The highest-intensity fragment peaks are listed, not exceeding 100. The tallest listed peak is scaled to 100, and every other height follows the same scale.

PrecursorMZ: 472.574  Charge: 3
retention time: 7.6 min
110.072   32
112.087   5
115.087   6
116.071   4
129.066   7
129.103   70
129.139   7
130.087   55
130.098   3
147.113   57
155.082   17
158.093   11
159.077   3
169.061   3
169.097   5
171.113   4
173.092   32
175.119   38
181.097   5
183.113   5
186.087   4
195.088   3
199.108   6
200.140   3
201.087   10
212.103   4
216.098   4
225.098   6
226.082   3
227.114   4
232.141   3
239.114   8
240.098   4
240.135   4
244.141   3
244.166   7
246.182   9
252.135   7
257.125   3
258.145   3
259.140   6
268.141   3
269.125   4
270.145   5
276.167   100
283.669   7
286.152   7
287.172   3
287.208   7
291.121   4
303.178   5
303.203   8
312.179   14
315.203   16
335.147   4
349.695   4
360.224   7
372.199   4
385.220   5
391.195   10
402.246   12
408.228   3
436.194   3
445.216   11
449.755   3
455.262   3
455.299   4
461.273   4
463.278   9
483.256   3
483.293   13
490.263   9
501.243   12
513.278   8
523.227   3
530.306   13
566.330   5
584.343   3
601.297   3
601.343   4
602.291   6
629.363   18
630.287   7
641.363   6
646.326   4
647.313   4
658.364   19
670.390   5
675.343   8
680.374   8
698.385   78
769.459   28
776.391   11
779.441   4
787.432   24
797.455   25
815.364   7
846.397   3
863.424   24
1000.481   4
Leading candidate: SRQEEQGAQVQR
Estimated confidence: 0.90
Modifications: none
Elemental formula: C55H94N22O22
Monoisotopic mass: 1414.6913 Da
Explained intensity: 15%
Bonds covered: 10 of 11
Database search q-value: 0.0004
Protein match: Calcium-binding and coiled-coil domain-containing protein 1 (Calcoco1, Q8CGU1)
Organism: Mus musculus
Measured neutral mass: 1414.700 Da
Order not shown by the fragments: S1-R2
Fragment ions:
y1: 175.119
y6: 658.364
y4: 530.306
b4: 501.243
y3: 402.246
y1-NH3: 158.093
y4-NH3: 513.278
y2-NH3: 286.152
b7: 815.364
b5: 630.287
a5: 602.291
y2: 303.178
y3-NH3: 385.220
immonium R-NH3: 112.087
b3: 372.199
b2-NH3: 227.114
y5: 601.343
b2: 244.141

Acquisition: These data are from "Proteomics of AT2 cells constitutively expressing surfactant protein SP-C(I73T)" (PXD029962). Biological source: Mus musculus. Conditions of this sample: strain: C57BL/6J; material: isolated lung alveolar type 2 cells; genotype: Sftpc I73T knock-in with Emc3 deletion in AT2 cells (I73T/CreERT;Emc3 flox/flox). The protease used was trypsin. MS instrument: Q Exactive HF | fragmentation: HCD.